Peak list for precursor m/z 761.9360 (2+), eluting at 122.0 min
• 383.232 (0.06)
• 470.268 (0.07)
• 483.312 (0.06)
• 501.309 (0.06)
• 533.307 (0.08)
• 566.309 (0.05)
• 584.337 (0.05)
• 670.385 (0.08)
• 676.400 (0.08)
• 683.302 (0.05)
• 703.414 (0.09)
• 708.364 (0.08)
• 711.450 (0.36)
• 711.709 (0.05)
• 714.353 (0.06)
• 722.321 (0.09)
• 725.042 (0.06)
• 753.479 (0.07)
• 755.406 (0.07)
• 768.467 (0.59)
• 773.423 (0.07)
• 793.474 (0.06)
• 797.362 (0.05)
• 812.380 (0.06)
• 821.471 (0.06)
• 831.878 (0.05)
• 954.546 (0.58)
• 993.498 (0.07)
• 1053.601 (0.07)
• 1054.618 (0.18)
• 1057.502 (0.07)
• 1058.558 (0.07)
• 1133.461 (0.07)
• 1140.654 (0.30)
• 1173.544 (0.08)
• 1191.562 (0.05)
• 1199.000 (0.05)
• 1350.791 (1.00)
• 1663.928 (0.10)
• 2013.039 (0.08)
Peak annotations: 501.309 y5; 711.450 y7 +PL; 768.467 y8 +G; 954.546 y9 +W; 1053.601 y10 +V; 1140.654 y11 +S; 1350.791 y13 +PI; 383.232 b4; 470.268 b5 +S; 755.406 b7 +VW
Likeliest peptide: ATPISVWGPLGGLVR - very strong, 99%
Formula: C71H115N19O18; Monoisotopic mass: 1521.8667 Da; Intensity explained: 60%; Cleavages seen: 7 of 14; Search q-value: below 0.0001; Source protein: mRNA decay activator protein ZFP36 (ZFP36, P26651); Protein positions: 256-270; Protein's organism: Homo sapiens; Observed mass: 1521.857 Da; Residues whose order the peaks leave open: A1-T2, P3-I4, P9-L10, G11-R15

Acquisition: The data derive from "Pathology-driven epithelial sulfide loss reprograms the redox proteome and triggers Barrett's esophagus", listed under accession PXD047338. Origin (species): Homo sapiens. Conditions of this sample: material: esophageal biopsy. The enzyme used for digestion was trypsin. Analysis was carried out on timsTOF Pro 2.